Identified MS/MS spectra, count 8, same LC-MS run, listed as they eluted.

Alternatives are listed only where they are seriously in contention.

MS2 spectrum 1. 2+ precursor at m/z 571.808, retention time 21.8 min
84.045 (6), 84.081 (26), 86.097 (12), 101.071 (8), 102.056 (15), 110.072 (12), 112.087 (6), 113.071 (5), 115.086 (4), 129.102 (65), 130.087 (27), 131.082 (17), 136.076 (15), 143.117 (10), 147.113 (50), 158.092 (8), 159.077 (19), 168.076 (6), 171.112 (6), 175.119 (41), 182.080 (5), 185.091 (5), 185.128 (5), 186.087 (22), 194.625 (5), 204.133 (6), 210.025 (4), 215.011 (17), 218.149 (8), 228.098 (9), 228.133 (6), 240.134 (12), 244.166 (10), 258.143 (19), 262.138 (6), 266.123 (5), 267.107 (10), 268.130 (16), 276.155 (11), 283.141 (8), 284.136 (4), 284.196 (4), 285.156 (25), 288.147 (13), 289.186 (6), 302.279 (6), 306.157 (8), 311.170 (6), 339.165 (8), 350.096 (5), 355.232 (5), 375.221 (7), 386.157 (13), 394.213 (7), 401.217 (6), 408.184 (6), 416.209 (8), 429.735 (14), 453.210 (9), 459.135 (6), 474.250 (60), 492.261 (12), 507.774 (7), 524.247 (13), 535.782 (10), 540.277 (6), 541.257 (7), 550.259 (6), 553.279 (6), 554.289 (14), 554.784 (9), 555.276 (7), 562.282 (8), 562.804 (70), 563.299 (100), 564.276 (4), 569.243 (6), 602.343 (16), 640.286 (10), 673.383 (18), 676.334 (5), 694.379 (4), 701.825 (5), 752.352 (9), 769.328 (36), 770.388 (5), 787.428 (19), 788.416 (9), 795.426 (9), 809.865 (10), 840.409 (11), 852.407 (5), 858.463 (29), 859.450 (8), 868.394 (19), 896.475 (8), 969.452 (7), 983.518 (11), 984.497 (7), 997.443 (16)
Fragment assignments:
y1 +R: 175.119
y2 +M: 306.157
y4 +PA: 474.250
y5 +K: 602.343
y6 +A: 673.383
y7 +N: 787.428
y7 2+: 394.213
y8 +A: 858.463
y8 2+: 429.735
b2 +QG: 186.087
b3 +V: 285.156
y2-H2O: 288.147
b2-H2O: 168.076
b3-NH3: 268.130
b4-NH3: 339.165
b5-NH3: 453.210
b6-NH3: 524.247
a1: 101.071
a2: 158.092
parent-H2O 2+: 562.804
parent-NH3 2+: 563.299
internal GVA: 228.133
Q-NH3 immonium: 84.045
K-NH3 immonium: 84.081
R-NH3 immonium: 112.087
Rank 1: QGVANAKPAMR
Assignment confidence: 0.99

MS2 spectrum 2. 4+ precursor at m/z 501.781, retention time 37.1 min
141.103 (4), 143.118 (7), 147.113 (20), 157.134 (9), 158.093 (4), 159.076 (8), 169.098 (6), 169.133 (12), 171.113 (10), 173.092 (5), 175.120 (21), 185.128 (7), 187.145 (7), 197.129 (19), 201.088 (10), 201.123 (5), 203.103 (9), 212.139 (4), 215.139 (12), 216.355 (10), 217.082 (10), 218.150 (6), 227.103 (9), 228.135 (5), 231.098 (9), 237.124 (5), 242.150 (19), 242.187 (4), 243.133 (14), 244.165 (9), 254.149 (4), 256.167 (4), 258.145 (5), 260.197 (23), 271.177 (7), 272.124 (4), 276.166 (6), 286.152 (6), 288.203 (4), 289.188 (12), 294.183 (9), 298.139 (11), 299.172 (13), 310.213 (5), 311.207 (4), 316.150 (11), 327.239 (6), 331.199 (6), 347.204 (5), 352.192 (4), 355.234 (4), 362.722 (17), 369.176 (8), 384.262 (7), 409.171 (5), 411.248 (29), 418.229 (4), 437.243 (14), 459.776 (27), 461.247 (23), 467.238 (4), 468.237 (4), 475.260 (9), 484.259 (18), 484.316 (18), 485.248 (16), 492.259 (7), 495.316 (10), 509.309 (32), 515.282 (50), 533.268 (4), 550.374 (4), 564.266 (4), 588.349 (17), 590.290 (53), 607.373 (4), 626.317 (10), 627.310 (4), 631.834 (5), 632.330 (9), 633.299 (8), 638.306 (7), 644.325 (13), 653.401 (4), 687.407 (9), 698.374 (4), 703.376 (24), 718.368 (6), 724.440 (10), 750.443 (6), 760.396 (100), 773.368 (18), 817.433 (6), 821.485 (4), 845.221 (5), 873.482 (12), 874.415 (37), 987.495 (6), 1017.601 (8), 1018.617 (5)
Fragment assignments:
y1 +K: 147.113
y2 +A: 218.150
y3 +A: 289.188
y4 +E: 418.229
y5 +P: 515.282
y5 2+: 258.145
y6 +E: 644.325
y7 +E: 773.368
y8 +T: 874.415
y9 +I: 987.495
b6: 653.401
b7 +A: 724.440
b7 2+: 362.722
b7 3+: 242.150
b8 +P: 821.485
b8 2+: 411.248
b9 2+ +P: 459.776
b10 +V: 1017.601
b10 2+: 509.309
y2-NH3: 201.123
y3-H2O: 271.177
y6-H2O: 626.317
y9-H2O 2+: 485.248
y12-H2O 2+: 631.834
y12-NH3 2+: 632.330
b12-H2O 2+: 607.373
internal AEA: 272.124
internal PPV: 294.183
internal EAP: 298.139
internal PVI: 310.213
internal AEAP: 369.176
Rank 1: KKPVAEAPPVITEEPEAAK
Assignment confidence: 0.99
Likely interfering peptide: GALGLENATR (2+, m/z 501.27): y1 175.120, y2 276.166, b4 299.172, y3 347.204, y4 461.247, y5 590.290, y6 703.376, y7 760.396, y8 873.482

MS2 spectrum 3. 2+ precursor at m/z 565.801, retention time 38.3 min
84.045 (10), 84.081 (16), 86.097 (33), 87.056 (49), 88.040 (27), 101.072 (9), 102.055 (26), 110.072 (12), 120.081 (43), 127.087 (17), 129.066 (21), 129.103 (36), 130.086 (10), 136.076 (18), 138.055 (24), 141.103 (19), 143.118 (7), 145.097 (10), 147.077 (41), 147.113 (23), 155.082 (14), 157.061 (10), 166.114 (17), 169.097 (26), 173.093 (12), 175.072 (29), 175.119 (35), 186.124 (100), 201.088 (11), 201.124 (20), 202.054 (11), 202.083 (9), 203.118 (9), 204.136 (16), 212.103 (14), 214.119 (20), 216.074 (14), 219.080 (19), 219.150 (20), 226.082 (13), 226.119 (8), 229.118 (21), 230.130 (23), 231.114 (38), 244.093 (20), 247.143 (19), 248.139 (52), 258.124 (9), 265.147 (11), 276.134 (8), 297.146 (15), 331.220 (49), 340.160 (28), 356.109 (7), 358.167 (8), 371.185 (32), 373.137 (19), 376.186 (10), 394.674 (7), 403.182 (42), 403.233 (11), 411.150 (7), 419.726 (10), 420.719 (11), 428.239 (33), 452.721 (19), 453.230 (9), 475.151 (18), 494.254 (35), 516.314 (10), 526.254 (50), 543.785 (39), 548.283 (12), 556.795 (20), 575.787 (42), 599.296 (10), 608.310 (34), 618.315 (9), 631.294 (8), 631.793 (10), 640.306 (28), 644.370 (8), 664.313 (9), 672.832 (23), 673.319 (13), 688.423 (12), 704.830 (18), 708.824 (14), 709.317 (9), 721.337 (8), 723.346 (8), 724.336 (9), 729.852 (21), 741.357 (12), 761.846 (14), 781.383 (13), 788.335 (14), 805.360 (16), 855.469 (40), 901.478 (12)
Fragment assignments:
y1 +K: 147.113
y2 +G: 204.136
y4 +AQ: 403.233
y5 +L: 516.314
y6 +Q: 644.370
y8 +PN: 855.469
y8 2+: 428.239
b2 +QF: 276.134
y1-H2O: 129.103
y1-NH3: 130.086
y2-H2O: 186.124
y8-NH3 2+: 419.726
b2-H2O: 258.124
a1: 101.072
a2: 248.139
parent-H2O 2+: 556.795
Q-NH3 immonium: 84.045
K-NH3 immonium: 84.081
L/I immonium: 86.097
N immonium: 87.056
F immonium: 120.081
Rank 1: QFPNQLAQGK
Assignment confidence: 0.99

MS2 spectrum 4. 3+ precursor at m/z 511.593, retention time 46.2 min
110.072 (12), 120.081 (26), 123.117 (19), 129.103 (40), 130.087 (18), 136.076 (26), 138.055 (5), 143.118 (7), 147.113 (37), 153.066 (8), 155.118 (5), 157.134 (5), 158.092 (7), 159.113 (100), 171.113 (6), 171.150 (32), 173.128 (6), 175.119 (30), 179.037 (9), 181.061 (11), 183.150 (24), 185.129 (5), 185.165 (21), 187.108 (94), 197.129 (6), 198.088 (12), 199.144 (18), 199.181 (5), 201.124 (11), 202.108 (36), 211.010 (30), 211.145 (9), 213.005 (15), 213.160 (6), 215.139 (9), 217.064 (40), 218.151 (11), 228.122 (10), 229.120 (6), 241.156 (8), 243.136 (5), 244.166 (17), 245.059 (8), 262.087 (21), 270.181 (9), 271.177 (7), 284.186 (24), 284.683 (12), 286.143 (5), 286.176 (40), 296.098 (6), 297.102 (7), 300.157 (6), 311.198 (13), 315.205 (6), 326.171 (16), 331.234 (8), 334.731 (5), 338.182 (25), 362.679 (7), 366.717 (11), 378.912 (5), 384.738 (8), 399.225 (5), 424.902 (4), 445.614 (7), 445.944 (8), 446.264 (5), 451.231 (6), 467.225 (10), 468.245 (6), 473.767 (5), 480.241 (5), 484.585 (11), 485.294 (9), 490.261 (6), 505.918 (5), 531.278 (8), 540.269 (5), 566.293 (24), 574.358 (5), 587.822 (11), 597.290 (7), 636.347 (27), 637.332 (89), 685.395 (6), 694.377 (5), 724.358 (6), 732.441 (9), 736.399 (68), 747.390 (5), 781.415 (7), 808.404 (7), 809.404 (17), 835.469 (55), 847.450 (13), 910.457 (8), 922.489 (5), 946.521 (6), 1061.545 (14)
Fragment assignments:
y1 +K: 147.113
y2 +A: 218.151
y3 +L: 331.234
y4 +D: 446.264
y5 +K: 574.358
y7 2+ +SA: 366.717
y8 +D: 847.450
y9 +V: 946.521
y9 2+: 473.767
y10 +D: 1061.545
y10 2+: 531.278
y11 2+ +L: 587.822
y12 2+ +P: 636.347
b2 +M[+15.9949]N: 262.087
y1-H2O: 129.103
y1-NH3: 130.087
y2-NH3: 201.124
b2-CH4SO: 198.088
b2-NH3: 245.059
parent-CH4SO 3+: 490.261
parent-NH3 3+: 505.918
Rank 1: M[+15.9949]NPLDVDSAKDLAK
Assignment confidence: 0.90
Likely interfering peptide: SVVVAVEYR (2+, m/z 511.29): y1 175.119, b2 187.108, b3 286.176, y2 338.182, y3 467.225, y4 566.293, y5 637.332, y6 736.399, y7 835.469

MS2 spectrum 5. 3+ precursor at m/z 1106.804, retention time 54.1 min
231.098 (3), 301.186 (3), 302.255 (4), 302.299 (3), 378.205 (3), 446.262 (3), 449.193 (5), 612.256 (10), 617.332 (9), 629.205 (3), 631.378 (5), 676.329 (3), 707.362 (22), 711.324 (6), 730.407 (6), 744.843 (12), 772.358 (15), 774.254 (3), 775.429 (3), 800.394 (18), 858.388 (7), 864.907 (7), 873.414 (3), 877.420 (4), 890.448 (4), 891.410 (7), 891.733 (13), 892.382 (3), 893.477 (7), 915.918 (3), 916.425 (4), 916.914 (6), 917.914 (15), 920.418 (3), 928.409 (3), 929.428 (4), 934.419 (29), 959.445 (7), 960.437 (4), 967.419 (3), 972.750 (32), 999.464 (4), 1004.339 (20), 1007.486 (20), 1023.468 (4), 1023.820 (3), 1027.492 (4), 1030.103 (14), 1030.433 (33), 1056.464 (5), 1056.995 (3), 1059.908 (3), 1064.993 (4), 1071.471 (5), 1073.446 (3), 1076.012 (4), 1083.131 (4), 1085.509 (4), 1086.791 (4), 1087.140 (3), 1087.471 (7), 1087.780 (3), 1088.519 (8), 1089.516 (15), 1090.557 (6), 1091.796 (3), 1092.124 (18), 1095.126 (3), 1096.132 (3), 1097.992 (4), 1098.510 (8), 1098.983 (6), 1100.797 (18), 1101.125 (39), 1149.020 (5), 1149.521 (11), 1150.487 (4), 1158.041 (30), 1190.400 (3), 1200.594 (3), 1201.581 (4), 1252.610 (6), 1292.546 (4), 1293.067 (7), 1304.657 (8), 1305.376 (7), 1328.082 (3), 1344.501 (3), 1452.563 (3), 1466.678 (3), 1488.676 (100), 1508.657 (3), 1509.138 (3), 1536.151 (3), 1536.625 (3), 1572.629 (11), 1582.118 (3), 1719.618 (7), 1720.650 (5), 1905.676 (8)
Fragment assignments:
y5: 631.378
y9: 1200.594
y11 2+ +GR: 707.362
y13 2+ +GE: 800.394
y14 2+ +E: 864.907
y15 2+ +E: 929.428
y16 2+ +R: 1007.486
y17 2+ +D: 1064.993
y19 2+ +GE: 1158.041
y28 3+: 1030.103
b2 +TE: 231.098
b11: 1004.339
b13 +GE: 1190.400
b17: 1719.618
b19 +GE: 1905.676
b21 2+ +GR: 1059.908
b25 2+: 1344.501
b29 2+: 1572.629
y15-H2O 2+: 920.418
y19-H2O 2+: 1149.020
y19-NH3 2+: 1149.521
y23-NH3 2+: 1292.546
y24-NH3 2+: 1328.082
y28-NH3 2+: 1536.151
b6-H2O: 629.205
parent-H2O 3+: 1100.797
parent-NH3 3+: 1101.125
y28 3+ 13C: 1030.433
Rank 1: TEGDDEAGGGDGEDREEGEGRYNYETLLER
Assignment confidence: 0.90

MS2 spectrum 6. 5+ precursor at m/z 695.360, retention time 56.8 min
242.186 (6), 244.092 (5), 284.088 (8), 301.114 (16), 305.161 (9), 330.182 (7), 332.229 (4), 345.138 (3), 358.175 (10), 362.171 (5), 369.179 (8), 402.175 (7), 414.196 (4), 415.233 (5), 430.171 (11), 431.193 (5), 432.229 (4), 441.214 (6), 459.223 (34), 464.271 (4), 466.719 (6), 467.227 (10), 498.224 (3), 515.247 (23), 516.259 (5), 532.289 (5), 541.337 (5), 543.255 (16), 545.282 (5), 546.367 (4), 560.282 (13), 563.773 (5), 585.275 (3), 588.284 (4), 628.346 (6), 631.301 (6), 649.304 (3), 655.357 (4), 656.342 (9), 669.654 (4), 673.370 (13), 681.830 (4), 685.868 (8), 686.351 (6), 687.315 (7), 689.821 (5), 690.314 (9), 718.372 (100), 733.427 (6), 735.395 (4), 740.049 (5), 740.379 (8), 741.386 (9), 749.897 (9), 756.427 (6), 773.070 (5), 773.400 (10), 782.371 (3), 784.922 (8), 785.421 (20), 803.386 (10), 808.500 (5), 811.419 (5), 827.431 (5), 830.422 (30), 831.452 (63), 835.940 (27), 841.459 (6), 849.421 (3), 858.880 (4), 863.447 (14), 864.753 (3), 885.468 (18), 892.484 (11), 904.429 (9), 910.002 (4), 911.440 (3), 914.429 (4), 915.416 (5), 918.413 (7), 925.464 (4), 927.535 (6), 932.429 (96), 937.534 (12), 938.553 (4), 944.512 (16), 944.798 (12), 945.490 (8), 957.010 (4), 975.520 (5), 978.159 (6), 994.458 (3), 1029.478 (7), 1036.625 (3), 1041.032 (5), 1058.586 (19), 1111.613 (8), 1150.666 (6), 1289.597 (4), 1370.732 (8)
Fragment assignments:
y6: 733.427
y8 +PP: 927.535
y8 2+: 464.271
y10 +PS: 1111.613
y13 2+ +SRD: 735.395
y14 2+ +V: 784.922
y15 2+ +I: 841.459
y16 2+ +H: 910.002
y17 2+ +M: 975.520
y18 2+ +M: 1041.032
y19 3+ +H: 740.049
y20 3+ +V: 773.070
y21 3+ +D: 811.419
y22 3+ +G: 830.422
y23 3+ +V: 863.447
y25 3+ +GE: 925.464
y27 3+ +TG: 978.159
b2 +LK: 242.186
b5 +EAV: 541.337
b8 +TGG: 756.427
b9 +E: 885.468
b24 3+: 849.421
y19 3+ 13C: 740.379
y20 3+ 13C: 773.400
Rank 1: LKEAVTGGEVGDVHMMHIVSRDPSPPPVNYIK
Assignment confidence: 0.99
Likely interfering peptide: GNELTAQGYNVEYVTIGKK (3+, m/z 695.36): b3 301.114, y3 332.229, b5 515.247, y5 546.367, y7 808.500, y8 937.534, y12 1370.732

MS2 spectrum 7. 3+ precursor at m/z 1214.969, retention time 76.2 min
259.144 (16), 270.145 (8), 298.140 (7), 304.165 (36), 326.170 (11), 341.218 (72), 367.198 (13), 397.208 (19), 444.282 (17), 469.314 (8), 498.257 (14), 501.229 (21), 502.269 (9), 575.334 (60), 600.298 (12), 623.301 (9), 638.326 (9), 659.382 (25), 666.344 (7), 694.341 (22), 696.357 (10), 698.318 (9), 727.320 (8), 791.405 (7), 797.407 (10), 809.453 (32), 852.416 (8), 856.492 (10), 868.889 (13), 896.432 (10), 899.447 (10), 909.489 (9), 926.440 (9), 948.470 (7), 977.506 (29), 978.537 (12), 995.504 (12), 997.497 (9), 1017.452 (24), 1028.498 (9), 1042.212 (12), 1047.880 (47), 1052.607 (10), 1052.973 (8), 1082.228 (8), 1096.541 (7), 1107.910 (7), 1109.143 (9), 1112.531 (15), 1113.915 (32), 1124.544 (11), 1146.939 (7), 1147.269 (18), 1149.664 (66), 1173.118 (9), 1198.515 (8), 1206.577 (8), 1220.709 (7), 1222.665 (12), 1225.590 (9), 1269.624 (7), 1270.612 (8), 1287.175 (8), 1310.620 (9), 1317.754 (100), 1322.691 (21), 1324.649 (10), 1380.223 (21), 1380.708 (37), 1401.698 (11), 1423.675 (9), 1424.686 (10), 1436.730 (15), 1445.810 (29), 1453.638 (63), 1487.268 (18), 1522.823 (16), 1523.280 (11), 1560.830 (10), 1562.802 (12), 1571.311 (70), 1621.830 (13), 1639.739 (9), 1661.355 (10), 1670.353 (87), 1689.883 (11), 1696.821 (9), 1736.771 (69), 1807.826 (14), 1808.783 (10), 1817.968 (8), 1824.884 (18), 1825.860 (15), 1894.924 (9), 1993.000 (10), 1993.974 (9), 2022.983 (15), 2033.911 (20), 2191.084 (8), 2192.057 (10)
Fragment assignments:
y3 +PPK: 341.218
y4 +K: 469.314
y9: 856.492
y11 +PV: 1052.607
y12 +P: 1149.664
y12 2+: 575.334
y13 +A: 1220.709
y14 +P: 1317.754
y14 2+: 659.382
y16 +GA: 1445.810
y17 +D: 1560.830
y18 +E: 1689.883
y19 +K: 1817.968
y19 2+: 909.489
y24 2+: 1173.118
y25 2+ +V: 1222.665
y26 2+ +E: 1287.175
y27 2+ +A: 1322.691
y28 2+ +D: 1380.223
y29 2+ +L: 1436.730
y30 2+ +T: 1487.268
y32 2+ +PA: 1571.311
y33 2+ +T: 1621.830
y34 2+ +P: 1670.353
y34 3+: 1113.915
y35 3+ +V: 1146.939
b3 +GFV: 304.165
b5 +PT: 502.269
b19 2+: 977.506
y32-NH3 2+: 1562.802
y34-H2O 2+: 1661.355
internal TPA: 270.145
internal PTPA: 367.198
internal PATLD: 498.257
y35 3+ 13C: 1147.269
Rank 1: GFVPTPATLDAEVEGEIVKEDGAPAPPVSAASAKPPK
Assignment confidence: 0.99

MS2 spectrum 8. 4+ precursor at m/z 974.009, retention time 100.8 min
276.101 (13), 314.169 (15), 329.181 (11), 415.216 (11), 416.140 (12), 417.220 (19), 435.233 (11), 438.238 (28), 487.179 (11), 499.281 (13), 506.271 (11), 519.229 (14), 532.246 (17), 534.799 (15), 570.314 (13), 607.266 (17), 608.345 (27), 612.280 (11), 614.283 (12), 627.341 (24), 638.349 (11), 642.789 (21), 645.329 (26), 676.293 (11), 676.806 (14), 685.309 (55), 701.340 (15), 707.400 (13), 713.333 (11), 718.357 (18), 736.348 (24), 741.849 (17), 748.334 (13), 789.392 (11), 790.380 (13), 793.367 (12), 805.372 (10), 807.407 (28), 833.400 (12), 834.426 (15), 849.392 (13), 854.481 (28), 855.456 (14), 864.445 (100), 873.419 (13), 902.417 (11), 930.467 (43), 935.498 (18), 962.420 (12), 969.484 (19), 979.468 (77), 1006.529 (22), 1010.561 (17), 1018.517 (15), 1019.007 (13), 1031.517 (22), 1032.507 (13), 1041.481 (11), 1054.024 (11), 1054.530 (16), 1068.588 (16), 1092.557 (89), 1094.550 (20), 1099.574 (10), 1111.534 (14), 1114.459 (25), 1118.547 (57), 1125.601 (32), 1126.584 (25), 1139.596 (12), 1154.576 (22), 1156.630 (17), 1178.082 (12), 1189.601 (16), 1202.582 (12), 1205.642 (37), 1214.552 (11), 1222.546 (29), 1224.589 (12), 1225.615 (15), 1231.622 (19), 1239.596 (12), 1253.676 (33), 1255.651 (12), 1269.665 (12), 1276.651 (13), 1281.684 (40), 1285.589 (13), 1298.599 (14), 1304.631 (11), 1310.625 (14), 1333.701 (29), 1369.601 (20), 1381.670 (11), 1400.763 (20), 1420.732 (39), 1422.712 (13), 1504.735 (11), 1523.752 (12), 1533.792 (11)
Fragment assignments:
y6: 608.345
y7 +V: 707.400
y8 +F: 854.481
y10 +GV: 1010.561
y11 +D: 1125.601
y13 +GV: 1281.684
y23 2+: 1178.082
b9 2+: 499.281
b10 +A: 1068.588
b10 2+: 534.799
b11 2+ +A: 570.314
b13 +GG: 1253.676
b13 2+: 627.341
Rank 1: NGRLPVVNFAAGGIATPADAALM[+15.9949]M[+15.9949]QLGVDGVFVGSGIFK
Assignment confidence: 0.90

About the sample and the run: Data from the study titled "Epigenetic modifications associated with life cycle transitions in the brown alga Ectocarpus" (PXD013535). The sample was obtained from Ectocarpus siliculosus. The sample: strain: Ec32; material: histones from isolated nuclei; extract: acid-extracted histones, SDS-PAGE gel band, protease digest. Digestion: trypsin. Instrument: Q Exactive HF-X; fragmentation: HCD.